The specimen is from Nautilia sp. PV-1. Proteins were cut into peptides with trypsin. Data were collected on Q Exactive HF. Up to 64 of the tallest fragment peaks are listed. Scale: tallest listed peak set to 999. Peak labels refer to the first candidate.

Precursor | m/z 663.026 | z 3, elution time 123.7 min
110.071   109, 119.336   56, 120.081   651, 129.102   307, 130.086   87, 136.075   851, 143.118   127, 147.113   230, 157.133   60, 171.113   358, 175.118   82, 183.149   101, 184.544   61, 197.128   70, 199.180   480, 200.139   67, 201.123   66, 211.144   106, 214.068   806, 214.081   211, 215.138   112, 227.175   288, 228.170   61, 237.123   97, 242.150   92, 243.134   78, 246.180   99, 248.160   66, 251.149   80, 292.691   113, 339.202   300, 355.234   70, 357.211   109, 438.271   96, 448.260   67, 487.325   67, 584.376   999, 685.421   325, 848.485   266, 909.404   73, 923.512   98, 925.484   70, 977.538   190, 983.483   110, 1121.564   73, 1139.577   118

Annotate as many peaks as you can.
110.071 imm H
120.081 imm F
129.102 y1-18
130.086 y1-17
136.075 imm Y
147.113 y1
183.149 int PL-28
199.180 a2
211.144 int PL
227.175 b2
228.170 y2-18
242.150 int LQ
246.180 y2
251.149 int IH
292.691 y5^2
339.202 int PLQ
355.234 b3
357.211 y3-17
438.271 int PLQV
487.325 y4
584.376 y5
685.421 y6
848.485 y7
923.512 b8
977.538 y8
1121.564 b10-18
1139.577 b10

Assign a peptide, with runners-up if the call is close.
ILQIHGNFSEYTPLQVK, 0.99

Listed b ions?
b2, b3, b8 and b10.

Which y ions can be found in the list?
y1, y2, y4, y5, y6, y7 and y8.